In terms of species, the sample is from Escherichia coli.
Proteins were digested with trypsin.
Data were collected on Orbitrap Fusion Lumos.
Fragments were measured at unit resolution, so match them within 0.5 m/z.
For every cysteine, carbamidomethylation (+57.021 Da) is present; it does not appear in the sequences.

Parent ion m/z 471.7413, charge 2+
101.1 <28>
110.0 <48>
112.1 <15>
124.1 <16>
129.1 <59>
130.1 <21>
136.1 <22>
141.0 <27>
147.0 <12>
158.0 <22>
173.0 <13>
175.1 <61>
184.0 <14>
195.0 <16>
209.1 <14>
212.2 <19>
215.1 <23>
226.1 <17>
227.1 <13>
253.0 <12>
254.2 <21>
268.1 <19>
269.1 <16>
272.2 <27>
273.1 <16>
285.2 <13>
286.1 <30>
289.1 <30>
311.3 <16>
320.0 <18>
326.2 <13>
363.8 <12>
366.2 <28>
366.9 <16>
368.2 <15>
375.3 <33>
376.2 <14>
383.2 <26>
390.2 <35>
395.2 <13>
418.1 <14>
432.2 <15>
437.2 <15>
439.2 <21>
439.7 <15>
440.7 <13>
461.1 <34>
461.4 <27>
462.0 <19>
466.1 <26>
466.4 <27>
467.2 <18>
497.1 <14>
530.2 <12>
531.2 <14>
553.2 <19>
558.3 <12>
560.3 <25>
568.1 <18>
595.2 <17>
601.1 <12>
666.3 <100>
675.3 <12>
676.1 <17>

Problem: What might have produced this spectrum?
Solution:
#1 (pyro)-QRDVATGGR (confidence 0.99)

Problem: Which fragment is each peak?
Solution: 112.1 (b1) | 175.1 (y1) | 215.1 (y2-NH3) | 268.1 (b2) | 289.1 (y3) | 366.2 (b3-NH3) | 383.2 (b3) | 390.2 (y4) | 461.1 (y5) | 553.2 (b5) | 560.3 (y6) | 675.3 (y7)

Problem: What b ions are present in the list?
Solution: b1, b2, b3 and b5.

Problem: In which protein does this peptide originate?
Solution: Large ribosomal subunit protein bL31 (rpmE, P0A7N0), residues 48 to 56.